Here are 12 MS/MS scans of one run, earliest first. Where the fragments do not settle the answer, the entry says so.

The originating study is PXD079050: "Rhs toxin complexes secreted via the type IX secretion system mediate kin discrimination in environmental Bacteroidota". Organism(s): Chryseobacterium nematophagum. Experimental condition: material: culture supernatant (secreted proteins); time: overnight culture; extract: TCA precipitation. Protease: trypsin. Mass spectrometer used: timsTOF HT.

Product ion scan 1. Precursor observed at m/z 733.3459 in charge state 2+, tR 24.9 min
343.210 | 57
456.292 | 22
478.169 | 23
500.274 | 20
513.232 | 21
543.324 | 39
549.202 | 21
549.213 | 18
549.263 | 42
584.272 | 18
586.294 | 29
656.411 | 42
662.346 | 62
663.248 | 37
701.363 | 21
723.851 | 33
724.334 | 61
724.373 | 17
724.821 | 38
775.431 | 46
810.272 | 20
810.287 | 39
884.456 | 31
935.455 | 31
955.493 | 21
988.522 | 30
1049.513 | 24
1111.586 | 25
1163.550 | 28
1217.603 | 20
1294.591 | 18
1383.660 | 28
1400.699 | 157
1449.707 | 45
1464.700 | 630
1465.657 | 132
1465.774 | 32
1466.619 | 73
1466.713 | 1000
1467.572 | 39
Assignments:
y3	343.21
y4	456.29
b4	478.17
y5	543.32
b5	549.20
y6	656.41
b6	663.25
prec-H2O++	724.33
prec-NH3++	724.82
b7	810.29
y9	988.52
y11	1217.60
Assignment: [-17.0265]-QHNDANM[+15.9949]ISIPAR
Assignment confidence: probable
Runners-up: nothing close

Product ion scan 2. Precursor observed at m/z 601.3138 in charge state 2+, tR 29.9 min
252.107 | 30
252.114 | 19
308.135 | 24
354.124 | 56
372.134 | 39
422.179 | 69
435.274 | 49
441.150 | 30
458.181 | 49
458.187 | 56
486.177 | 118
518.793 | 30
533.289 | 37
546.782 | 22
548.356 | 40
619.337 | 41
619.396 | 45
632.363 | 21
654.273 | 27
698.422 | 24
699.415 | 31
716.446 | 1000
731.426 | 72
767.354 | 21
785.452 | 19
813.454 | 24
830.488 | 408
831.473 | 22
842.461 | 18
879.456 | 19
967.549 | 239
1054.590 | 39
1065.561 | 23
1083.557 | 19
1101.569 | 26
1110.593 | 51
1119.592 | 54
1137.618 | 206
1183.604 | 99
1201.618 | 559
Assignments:
internal HN	252.11
b3-CH4SO	308.14
b3-H2O	354.12
b3	372.13
b4-CH4SO	422.18
y3	435.27
a4	458.18
b4	486.18
y9-H2O++	518.79
y4	548.36
y5	619.40
b6	654.27
y6-NH3	699.42
y6	716.45
b7	767.35
y7-NH3	813.45
y7	830.49
y8	967.55
y9	1054.59
prec	1201.62
Assignment: M[+15.9949]SHNPAILFR
Assignment confidence: confident
Runners-up: nothing close

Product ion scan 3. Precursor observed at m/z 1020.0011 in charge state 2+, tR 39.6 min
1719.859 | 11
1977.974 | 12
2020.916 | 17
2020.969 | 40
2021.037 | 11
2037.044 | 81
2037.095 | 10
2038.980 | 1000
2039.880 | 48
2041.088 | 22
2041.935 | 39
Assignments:
y17	1719.86
prec	2038.98
Assignment: FGDNSGAEDAGLKMGDIITK
Assignment confidence: possible
Runners-up: nothing close

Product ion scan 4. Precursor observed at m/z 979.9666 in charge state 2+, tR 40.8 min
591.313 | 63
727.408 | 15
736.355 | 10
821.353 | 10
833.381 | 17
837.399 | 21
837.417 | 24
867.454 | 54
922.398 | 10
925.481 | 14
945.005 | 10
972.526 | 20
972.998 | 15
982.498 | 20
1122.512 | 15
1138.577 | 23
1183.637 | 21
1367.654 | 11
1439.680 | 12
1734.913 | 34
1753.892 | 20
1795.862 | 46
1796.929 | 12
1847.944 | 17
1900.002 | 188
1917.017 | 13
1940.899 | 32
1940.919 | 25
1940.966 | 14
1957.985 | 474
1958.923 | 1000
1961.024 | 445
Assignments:
y6	736.36
b7	821.35
y7	837.42
b8	922.40
b10	1122.51
y10	1138.58
y16	1795.86
prec	1958.92
Assignment: YPGTC[+57.0215]EITSITNAQEFK
Assignment confidence: probable
Runners-up: nothing close

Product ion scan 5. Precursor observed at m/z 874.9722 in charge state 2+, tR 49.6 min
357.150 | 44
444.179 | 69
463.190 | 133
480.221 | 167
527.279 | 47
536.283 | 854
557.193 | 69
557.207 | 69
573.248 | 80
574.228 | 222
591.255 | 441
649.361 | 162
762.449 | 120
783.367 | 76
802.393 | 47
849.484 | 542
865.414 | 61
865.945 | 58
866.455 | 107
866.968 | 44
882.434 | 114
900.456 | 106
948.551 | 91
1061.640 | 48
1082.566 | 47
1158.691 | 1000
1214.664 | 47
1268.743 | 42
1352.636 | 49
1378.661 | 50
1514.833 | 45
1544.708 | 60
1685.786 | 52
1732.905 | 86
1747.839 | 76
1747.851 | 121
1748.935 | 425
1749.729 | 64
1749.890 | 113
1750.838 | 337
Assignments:
internal NNQ	357.15
b4	463.19
y4	536.28
b5-H2O	573.25
b5-NH3	574.23
b5	591.26
y5	649.36
y6	762.45
y7	849.48
prec-NH3++	866.46
b8	900.46
y8	948.55
y9	1061.64
b10-H2O	1082.57
y10	1158.69
y11-H2O	1268.74
y13	1514.83
prec	1748.94
Assignment: FSNNQPLVSIIPTYR
Assignment confidence: confident
Runners-up: nothing close

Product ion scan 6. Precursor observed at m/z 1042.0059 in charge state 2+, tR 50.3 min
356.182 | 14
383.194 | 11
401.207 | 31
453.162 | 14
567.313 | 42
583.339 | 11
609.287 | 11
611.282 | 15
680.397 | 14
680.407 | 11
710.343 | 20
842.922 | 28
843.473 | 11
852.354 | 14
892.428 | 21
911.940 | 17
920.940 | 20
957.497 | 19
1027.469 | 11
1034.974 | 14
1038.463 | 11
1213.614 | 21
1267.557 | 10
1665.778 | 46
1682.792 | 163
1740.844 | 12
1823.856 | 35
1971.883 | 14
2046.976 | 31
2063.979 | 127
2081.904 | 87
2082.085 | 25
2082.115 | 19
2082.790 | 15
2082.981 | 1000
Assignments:
b4-H2O	383.19
b4	401.21
y5	567.31
b6-H2O	609.29
y6	680.40
y7	843.47
y16++	892.43
y17-H2O++	911.94
y17++	920.94
y8	957.50
y11	1213.61
y15-NH3	1665.78
y15	1682.79
y17-NH3	1823.86
prec	2082.98
Assignment: EIGTPENENAANYISSVFK
Assignment confidence: probable
Runners-up: nothing close

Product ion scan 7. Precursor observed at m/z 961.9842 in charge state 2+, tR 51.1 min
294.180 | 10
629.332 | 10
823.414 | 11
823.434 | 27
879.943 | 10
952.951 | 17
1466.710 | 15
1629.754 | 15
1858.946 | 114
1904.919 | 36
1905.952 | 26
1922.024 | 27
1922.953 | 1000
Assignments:
y2	294.18
b13	1466.71
b14	1629.75
prec	1922.95
Assignment: YDNRPSLFM[+15.9949]LGVGYKF
Assignment confidence: possible
Runners-up: nothing close

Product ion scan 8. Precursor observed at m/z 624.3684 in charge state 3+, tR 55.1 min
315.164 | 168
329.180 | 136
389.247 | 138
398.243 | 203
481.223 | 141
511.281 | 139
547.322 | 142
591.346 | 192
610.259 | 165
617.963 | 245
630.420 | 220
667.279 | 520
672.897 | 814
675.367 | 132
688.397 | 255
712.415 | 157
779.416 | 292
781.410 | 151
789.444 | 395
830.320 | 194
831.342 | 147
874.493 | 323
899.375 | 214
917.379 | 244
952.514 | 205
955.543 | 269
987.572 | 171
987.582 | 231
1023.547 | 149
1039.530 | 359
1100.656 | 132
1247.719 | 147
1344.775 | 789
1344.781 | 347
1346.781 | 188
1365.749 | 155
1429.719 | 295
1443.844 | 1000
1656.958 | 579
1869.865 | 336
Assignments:
internal TNV	315.16
b3	329.18
y5	630.42
y11++	672.90
y7	874.49
y8	987.57
y9	1100.66
y10	1247.72
y11	1344.78
y12	1443.84
y14	1656.96
Assignment: LTNVVPFLLEDKLIEK
Assignment confidence: confident
Runners-up: nothing close

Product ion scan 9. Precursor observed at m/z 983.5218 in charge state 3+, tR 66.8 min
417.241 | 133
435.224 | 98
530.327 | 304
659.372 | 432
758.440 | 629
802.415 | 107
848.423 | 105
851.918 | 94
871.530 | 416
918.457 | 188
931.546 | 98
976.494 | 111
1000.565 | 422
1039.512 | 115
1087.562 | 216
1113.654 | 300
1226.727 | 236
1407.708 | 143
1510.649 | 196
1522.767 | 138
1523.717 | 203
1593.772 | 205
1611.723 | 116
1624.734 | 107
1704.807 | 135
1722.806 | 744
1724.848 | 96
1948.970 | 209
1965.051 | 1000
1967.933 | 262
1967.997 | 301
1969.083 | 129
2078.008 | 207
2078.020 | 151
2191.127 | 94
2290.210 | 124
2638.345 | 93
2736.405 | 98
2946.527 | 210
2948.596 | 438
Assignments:
y3	417.24
y4	530.33
y5	659.37
y6	758.44
y7	871.53
b16++	918.46
b8	931.55
y8	1000.57
b18++	1039.51
b19-NH3++	1087.56
y9	1113.65
y10	1226.73
b12	1407.71
b14	1593.77
b15-H2O	1704.81
b15	1722.81
b17	1948.97
b18	2078.02
b19	2191.13
b20	2290.21
y23	2736.41
Assignment: IVVFMNKVDM[+15.9949]VDDAELLELVELELR
Assignment confidence: probable
Runners-up: IVVFM[+15.9949]NKVDMVDDAELLELVELELR [unlikely]
These differ only in where the modification sits.

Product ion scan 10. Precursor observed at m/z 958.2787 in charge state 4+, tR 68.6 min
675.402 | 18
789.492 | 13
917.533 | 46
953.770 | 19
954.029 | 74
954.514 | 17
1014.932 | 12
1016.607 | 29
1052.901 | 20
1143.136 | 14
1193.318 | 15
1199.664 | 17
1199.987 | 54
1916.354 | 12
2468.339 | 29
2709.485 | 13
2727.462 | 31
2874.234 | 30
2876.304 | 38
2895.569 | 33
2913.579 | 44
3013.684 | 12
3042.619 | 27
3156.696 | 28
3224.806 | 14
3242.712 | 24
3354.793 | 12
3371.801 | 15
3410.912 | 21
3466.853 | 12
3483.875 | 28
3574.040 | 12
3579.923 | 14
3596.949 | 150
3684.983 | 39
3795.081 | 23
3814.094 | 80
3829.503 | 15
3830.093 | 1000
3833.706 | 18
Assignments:
y6	675.40
y8	917.53
prec-H2O++++	953.77
prec-NH3++++	954.03
y9	1016.61
y22++	1143.14
y23++	1199.66
b22	2468.34
b25-H2O	2709.49
b25	2727.46
b27-H2O	2895.57
b27	2913.58
b28	3042.62
y30	3224.81
b30	3242.71
b32-NH3	3466.85
b32	3483.88
b33-NH3	3579.92
b33	3596.95
prec	3830.09
Assignment: EKYNAVIEEVEKLTAEGRPVLVGTTSVEISQLLSK
Assignment confidence: probable
Runners-up: nothing close

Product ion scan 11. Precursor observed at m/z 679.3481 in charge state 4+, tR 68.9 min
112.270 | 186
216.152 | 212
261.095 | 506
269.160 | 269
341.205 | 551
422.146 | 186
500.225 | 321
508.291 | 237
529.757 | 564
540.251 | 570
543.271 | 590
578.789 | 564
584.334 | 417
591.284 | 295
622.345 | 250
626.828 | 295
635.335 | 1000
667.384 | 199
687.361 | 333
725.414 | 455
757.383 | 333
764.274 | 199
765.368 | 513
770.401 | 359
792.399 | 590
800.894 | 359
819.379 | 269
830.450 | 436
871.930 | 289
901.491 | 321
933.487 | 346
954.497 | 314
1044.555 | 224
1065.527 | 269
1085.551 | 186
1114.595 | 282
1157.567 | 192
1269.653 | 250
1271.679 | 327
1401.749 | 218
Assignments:
y2	269.16
b10++	543.27
b11++	578.79
b12++	635.34
y6	667.38
b14++	765.37
b7	770.40
b15++	800.89
y7	830.45
b17++	871.93
y8	901.49
y9-H2O	954.50
b10	1085.55
y11	1114.60
b12	1269.65
Assignment: SIHPHPTVSEAIMEAAAAAYGEVIHI
Assignment confidence: probable
Runners-up: nothing close

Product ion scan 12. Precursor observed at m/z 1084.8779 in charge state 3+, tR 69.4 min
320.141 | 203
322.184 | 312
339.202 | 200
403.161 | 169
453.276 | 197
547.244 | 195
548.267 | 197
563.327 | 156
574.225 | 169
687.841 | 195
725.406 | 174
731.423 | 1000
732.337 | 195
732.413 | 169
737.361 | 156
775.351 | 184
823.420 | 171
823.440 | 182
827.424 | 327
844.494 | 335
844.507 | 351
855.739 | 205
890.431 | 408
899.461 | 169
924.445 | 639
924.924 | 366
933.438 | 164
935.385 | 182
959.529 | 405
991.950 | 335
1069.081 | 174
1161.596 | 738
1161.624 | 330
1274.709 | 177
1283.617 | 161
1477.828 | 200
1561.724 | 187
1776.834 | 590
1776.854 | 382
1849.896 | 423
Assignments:
y2	322.18
b5	547.24
y4	563.33
y6	731.42
b7	775.35
y7	844.51
b8	935.39
y8	959.53
y10	1161.60
y11	1274.71
b17	1776.83
Assignment: GNFLDPMC[+57.0215]GSGTLLIEAAMIAMDLPAQIFR
Assignment confidence: probable
Runners-up: nothing close